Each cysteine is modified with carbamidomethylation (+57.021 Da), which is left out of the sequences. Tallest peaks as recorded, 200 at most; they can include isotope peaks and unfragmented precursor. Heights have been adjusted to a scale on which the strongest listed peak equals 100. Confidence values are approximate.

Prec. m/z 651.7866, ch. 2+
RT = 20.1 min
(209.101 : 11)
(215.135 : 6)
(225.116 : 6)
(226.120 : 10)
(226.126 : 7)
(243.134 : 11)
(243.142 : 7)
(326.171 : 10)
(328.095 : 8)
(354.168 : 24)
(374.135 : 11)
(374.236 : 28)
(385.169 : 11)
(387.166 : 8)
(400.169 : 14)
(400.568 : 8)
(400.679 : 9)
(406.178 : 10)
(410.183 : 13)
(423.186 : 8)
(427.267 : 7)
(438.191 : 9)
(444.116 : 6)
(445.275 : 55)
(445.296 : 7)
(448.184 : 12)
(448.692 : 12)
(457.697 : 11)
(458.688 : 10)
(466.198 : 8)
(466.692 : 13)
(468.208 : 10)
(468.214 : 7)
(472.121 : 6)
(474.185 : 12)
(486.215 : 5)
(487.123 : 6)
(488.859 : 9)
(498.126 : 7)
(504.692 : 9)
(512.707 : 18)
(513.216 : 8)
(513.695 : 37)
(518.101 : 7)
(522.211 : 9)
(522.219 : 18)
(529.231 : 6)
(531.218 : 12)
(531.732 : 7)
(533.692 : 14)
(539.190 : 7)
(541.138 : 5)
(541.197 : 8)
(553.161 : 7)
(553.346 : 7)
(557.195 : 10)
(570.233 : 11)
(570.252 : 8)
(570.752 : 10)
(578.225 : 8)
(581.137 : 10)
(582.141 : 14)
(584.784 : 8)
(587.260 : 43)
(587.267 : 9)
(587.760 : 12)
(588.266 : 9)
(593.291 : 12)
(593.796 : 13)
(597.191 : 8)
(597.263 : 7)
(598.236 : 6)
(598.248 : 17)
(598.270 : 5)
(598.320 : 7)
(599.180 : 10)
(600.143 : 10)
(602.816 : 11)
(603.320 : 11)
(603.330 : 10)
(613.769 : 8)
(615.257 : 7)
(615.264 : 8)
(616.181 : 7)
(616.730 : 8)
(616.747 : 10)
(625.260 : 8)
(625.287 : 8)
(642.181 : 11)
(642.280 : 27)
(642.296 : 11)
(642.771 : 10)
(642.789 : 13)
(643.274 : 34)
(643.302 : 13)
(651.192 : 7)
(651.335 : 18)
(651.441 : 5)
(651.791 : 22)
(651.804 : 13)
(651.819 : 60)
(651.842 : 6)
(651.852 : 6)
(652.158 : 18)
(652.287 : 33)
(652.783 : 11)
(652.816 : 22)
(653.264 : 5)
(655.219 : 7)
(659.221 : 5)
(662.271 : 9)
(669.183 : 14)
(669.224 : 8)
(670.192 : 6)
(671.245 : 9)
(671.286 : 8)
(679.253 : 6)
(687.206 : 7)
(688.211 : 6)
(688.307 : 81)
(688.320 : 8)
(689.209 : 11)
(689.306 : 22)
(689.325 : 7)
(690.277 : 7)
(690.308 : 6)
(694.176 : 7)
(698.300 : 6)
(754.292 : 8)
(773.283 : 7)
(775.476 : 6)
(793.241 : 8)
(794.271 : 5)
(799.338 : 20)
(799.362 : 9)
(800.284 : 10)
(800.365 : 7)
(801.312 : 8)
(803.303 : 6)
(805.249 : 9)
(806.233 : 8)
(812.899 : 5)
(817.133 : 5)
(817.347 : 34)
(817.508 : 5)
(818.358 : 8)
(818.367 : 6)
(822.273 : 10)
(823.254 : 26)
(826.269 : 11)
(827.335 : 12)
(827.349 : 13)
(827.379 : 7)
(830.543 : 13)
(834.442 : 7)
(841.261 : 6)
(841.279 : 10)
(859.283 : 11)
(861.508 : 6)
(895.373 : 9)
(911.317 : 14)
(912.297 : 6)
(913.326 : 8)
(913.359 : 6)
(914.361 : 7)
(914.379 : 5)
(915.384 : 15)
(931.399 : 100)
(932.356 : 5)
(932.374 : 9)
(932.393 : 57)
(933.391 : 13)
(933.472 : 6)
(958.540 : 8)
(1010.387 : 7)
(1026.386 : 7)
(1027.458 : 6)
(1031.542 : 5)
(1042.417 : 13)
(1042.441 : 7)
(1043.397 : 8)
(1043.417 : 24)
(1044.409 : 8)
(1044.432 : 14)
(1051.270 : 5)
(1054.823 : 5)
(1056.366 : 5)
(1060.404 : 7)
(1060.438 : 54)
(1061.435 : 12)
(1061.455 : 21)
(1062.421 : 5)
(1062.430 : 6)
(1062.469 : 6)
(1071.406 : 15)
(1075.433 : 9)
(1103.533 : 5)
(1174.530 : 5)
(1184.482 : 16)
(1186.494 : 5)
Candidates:
  ELENEY[+79.9663]AINK	confident
Monoisotopic mass: 1301.5541 Da | Precursor error: +3.5 ppm | Explained intensity: 31% | Bonds covered: 8 of 9 | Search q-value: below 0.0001 | Taxon: Homo sapiens | Order not fixed by the main ion series: N9-K10
Assignments: 374.236 (y3); 445.275 (y4); 688.307 (y5); 817.347 (y6); 931.399 (y7); 466.198 (y7 2+); 1060.438 (y8); 587.260 (y9 2+); 243.134 (b2); 486.215 (b4); 615.264 (b5); 1042.417 (b8); 427.267 (y4-H2O); 671.286 (y5-NH3); 799.338 (y6-H2O); 400.169 (y6-H2O 2+); 914.361 (y7-NH3); 1043.417 (y8-NH3); 522.211 (y8-NH3 2+); 354.168 (b3-H2O); 468.208 (b4-H2O); 597.263 (b5-H2O); 598.236 (b5-NH3); 841.279 (b6-NH3); 911.317 (b7-H2O); 912.297 (b7-NH3); 215.135 (a2); 587.267 (a5); 642.771 (prec-H2O 2+); 643.274 (prec-NH3 2+); 444.116 (internal EY[+79.9663]A); 487.123 (internal NEY[+79.9663]); 587.760 (y9 2+ iso1); 588.266 (y9 2+ iso2); 598.270 (b5-H2O iso1); 689.306 (y5 iso1); 690.308 (y5 iso2); 1061.435 (y8 iso1); 1062.430 (y8 iso2)

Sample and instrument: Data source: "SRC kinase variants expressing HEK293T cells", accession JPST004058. Source organism: Homo sapiens. Conditions of this sample: strain: HEK293T; material: cell lysate; extract: TiO2 phosphopeptide enrichment. Proteins were subjected to digestion with trypsin.